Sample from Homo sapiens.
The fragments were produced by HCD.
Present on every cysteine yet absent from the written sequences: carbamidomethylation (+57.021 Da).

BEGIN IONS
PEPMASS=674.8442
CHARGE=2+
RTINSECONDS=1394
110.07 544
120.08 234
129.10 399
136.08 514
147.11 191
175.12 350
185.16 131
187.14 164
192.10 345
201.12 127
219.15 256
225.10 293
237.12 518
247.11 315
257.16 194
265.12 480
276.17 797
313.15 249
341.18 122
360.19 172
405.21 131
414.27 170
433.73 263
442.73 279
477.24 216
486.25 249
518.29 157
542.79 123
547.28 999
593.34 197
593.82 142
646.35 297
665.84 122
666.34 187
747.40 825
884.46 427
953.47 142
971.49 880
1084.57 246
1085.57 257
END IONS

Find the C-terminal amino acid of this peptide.
Residue: arginine (R).

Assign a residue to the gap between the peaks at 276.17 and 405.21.
The residue matching the gap of 129.04 is glutamate (E), residue mass 129.04.

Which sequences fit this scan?
YTISHTQLETR
Match confidence: 99%
Next best: nothing close

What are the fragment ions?
110.07 (immonium H), 136.08 (immonium Y), 175.12 (y_1), 201.12 (int. IS), 225.10 (int. SH), 237.12 (a_2), 247.11 (b_2-H2O), 265.12 (b_2), 276.17 (y_2), 360.19 (b_3-H2O), 405.21 (y_3), 433.73 (y_7-H2O^2+), 442.73 (y_7^2+), 477.24 (y_8-H2O^2+), 486.25 (y_8^2+), 518.29 (y_4), 542.79 (y_9^2+), 646.35 (y_5), 665.84 (p-H2O^2+), 666.34 (p-NH3^2+), 747.40 (y_6), 884.46 (y_7), 953.47 (y_8-H2O), 971.49 (y_8), 1084.57 (y_9), 1085.57 (y_9 isotope)

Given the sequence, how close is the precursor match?
The error is -3.3 ppm, given a calculated m/z of 674.8464.

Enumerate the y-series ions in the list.
y1, y2, y3, y4, y5, y6, y7, y8 and y9.